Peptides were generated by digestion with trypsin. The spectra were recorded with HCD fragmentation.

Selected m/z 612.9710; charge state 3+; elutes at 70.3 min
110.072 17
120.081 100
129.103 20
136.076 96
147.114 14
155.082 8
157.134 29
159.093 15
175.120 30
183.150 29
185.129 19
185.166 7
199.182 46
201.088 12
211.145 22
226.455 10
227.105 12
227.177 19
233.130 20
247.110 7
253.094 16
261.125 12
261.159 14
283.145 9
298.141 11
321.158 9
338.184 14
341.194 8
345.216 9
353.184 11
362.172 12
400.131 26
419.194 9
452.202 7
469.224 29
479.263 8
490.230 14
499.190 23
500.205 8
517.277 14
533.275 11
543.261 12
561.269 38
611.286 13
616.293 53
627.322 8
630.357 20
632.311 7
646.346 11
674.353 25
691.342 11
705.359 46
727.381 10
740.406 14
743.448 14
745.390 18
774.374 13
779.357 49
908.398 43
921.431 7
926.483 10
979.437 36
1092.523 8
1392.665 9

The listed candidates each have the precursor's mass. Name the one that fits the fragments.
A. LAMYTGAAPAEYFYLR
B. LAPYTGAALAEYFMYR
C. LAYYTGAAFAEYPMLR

Candidate B: LAPYTGAALAEYFMYR.

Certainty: confident
Ions assigned: 175.120 = y_1, 338.184 = y_2, 469.224 = y_3, 616.293 = y_4, 779.357 = y_5, 908.398 = y_6, 979.437 = y_7, 1092.523 = y_8, 1392.665 = y_12, 185.129 = b_2, 674.353 = b_7, 745.390 = b_8, 321.158 = y_2-NH3, 452.202 = y_3-NH3, 727.381 = b_8-H2O, 157.134 = a_2, 201.088 = internal AE, 233.130 = internal PY-CO, 261.125 = internal PY, 362.172 = internal PYT, 419.194 = internal PYTG, 490.230 = internal PYTGA, 561.269 = internal PYTGAA, 120.081 = imm F, 136.076 = imm Y